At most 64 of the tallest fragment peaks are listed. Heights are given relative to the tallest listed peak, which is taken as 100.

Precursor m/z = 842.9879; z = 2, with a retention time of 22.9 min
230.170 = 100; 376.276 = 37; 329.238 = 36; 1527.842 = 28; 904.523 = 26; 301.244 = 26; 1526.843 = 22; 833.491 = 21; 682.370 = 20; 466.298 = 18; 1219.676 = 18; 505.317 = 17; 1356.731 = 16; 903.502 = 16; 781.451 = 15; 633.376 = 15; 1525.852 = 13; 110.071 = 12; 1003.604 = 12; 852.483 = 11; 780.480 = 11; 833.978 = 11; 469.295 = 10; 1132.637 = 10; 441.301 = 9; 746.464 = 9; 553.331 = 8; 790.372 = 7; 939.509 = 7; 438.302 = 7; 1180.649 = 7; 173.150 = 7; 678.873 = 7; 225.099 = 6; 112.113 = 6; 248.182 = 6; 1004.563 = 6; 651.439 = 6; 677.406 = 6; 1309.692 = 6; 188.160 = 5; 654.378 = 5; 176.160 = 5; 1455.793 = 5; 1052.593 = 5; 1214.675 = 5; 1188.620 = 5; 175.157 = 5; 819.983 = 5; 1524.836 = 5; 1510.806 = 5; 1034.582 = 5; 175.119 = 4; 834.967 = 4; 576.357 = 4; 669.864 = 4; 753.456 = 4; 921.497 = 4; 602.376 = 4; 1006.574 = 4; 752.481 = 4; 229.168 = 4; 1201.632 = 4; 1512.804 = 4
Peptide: [TMT6plex]-VHSEVASLQEK[TMT6plex]
Posterior probability: 99%
Molecular formula: C68[13C]8H127N17[15N]2O23 | Precursor error: +3.0 ppm | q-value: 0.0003 | From protein: Acyl-coenzyme A thioesterase 9, mitochondrial (ACOT9, Q9Y305) | Residues: 373-383 | Protein's organism: Homo sapiens
Peak annotations:
- imm H, 110.071
- int HS, 225.099
- tag ion, 230.170
- a1, 301.244
- b1, 329.238
- y1, 376.276
- a2, 438.302
- b2, 466.298
- y2, 505.317
- b3, 553.331
- y3, 633.376
- a4, 654.378
- y10-H2O^2, 669.864
- y10^2, 678.873
- b4, 682.370
- y4, 746.464
- b5, 781.451
- y5, 833.491
- precursor-H2O^2, 833.978
- b6, 852.483
- y6, 904.523
- b7-H2O, 921.497
- b7, 939.509
- y7, 1003.604
- b8-H2O, 1034.582
- b8, 1052.593
- y8, 1132.637
- b9, 1180.649
- y9, 1219.676
- b10, 1309.692
- y10, 1356.731

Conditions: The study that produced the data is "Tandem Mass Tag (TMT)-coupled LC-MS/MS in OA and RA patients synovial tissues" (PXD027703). The biological material was derived from Homo sapiens. Sample details: run type: fraction series; material: synovial tissue; mixed groups: rheumatoid arthritis pools and osteoarthritis pools; extract: high pH reversed-phase peptide fraction. Digested with trypsin. Instrument: Q Exactive; fragmentation: HCD.